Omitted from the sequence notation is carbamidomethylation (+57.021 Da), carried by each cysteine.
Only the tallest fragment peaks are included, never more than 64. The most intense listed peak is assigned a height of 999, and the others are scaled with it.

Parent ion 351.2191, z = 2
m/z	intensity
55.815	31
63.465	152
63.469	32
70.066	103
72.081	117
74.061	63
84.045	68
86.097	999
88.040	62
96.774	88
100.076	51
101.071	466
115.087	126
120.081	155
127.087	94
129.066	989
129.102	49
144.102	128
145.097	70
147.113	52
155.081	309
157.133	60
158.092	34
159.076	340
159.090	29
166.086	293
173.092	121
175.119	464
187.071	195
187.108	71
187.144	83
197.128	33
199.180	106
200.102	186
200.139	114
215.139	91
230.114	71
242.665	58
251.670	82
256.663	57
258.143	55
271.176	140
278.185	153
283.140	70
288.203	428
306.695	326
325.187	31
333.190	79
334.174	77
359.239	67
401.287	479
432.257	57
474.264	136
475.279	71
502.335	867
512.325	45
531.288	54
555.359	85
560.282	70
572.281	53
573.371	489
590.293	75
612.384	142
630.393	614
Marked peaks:
| m/z | ion |
|---|---|
| 74.06 | imm T |
| 86.10 | imm L/I |
| 101.07 | a2 |
| 129.07 | b2 |
| 145.10 | int AT-CO |
| 155.08 | int AT-H2O |
| 158.09 | y1-NH3 |
| 173.09 | int AT |
| 175.12 | y1 |
| 187.14 | int TI-CO |
| 197.13 | int TI-H2O |
| 200.10 | b3 |
| 215.14 | int TI |
| 230.11 | int GAT |
| 242.67 | y4-H2O^2 |
| 251.67 | y4^2 |
| 271.18 | y2-NH3 |
| 278.19 | y5-H2O^2 |
| 283.14 | b4-H2O |
| 288.20 | y2 |
| 306.70 | y6-H2O^2 |
| 401.29 | y3 |
| 502.34 | y4 |
| 555.36 | y5-H2O |
| 573.37 | y5 |
| 612.38 | y6-H2O |
| 630.39 | y6 |
Peptide: AGATILR
Certainty: 99%
PTMs: none
Calculated mass: 700.4232 Da
Precursor error: +0.7 ppm
Intensity explained: 70%
Bonds covered: 6 of 6

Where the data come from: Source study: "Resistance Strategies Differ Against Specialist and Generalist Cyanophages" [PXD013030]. Experimental condition: organism: Synechococcus; treatment: cyanophage infection. enzyme=trypsin. Recorded with HCD fragmentation (instrument: Q Exactive).